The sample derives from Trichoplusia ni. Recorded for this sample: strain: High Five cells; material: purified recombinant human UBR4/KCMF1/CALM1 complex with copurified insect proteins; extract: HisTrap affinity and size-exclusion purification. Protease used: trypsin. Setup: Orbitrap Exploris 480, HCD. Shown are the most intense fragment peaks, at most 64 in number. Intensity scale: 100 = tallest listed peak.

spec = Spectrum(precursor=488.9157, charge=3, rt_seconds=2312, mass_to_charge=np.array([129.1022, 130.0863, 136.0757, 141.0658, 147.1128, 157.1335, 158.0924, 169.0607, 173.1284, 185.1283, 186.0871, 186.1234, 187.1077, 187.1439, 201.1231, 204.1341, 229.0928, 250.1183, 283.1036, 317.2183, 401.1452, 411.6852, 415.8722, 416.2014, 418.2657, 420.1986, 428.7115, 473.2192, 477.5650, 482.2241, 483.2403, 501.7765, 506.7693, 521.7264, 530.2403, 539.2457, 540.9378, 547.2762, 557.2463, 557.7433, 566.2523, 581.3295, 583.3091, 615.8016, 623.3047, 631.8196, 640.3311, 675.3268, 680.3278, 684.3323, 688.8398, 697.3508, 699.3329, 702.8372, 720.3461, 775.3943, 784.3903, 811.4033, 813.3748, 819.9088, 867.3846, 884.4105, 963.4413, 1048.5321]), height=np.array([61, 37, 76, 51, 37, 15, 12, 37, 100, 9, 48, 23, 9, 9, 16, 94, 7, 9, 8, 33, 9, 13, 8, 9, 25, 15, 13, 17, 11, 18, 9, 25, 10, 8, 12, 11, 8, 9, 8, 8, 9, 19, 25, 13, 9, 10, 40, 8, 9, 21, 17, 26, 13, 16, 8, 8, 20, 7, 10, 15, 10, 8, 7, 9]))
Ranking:
- ANNYARGHYTIGK [very high]
Chemical formula: C64H97N21O19
Calculated mass: 1463.7270 Da
Error: -1.2 ppm
Bonds covered: 9 of 12
Cleavage: one end was not made by the enzyme
Order taken from the database: A5-H8
Fragment annotation:
129.1022: y1-18
130.0863: y1-17
136.0757: imm(Y)
147.1128: y1
158.0924: a2
169.0607: b2-17
186.0871: b2
186.1234: y2-18
187.1077: y2-17
201.1231: y4-17(2+)
204.1341: y2
229.0928: int NN
283.1036: b3-17
317.2183: y3
418.2657: y4
483.2403: precursor-17(3+)
501.7765: y9(2+)
566.2523: b10-17(2+)
581.3295: y5
583.3091: y10(2+)
631.8196: y11-17(2+)
640.3311: y11(2+)
688.8398: y12-17(2+)
697.3508: y12(2+)
867.3846: b8-17
884.4105: b8